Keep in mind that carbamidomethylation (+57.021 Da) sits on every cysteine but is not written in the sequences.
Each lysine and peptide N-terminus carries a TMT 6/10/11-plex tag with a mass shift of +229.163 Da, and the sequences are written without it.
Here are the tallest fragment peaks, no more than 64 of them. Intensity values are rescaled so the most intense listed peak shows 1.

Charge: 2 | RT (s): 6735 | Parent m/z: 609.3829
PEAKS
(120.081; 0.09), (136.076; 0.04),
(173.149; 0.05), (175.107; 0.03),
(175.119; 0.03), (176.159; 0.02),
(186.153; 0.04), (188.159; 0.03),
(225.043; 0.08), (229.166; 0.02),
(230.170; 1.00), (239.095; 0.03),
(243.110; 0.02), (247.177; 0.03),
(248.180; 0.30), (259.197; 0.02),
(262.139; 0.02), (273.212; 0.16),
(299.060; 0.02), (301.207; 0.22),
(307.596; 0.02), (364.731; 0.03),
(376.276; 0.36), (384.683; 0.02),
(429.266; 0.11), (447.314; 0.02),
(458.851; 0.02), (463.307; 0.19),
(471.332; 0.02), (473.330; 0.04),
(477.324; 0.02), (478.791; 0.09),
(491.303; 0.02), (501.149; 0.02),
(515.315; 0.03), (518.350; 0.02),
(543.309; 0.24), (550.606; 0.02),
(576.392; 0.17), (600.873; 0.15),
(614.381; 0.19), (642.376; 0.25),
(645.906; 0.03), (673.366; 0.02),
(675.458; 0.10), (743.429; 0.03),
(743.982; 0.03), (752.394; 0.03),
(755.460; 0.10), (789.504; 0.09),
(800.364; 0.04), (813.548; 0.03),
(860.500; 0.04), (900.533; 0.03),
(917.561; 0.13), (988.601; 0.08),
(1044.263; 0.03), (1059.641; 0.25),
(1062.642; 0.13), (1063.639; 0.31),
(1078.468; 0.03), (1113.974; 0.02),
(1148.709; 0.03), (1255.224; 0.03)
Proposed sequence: AQNVLSK
Assignment confidence: very high
Calculated monoisotopic mass: 1216.7545 Da
Bonds covered: 6 of 6
Protein match: FACT complex subunit SSRP1 (SSRP1, Q08945)
Residues: 182-188
Species: Homo sapiens
Marked peaks:
230.170 → cleaved tag
273.212 → a1
301.207 → b1
376.276 → y1
429.266 → b2
463.307 → y2
515.315 → a3
543.309 → b3
576.392 → y3
600.873 → prec-NH3^2
614.381 → a4
642.376 → b4
675.458 → y4
755.460 → b5
789.504 → y5
900.533 → y6-NH3
917.561 → y6

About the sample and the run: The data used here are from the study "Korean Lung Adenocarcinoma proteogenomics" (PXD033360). Sample from Homo sapiens. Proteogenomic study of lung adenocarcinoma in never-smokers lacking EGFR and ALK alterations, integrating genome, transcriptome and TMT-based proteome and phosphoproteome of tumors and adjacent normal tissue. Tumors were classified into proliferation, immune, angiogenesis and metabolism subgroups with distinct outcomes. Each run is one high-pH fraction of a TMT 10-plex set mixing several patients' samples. Sample conditions: material: lung tissue; clinical group: never-smoker lung adenocarcinoma without EGFR or ALK alteration; extract: tryptic peptides, high-pH reversed-phase fraction, global proteome; fraction: 13. Enzymatic digestion was performed using trypsin. Acquisition details: instrument Q Exactive, fragmentation HCD.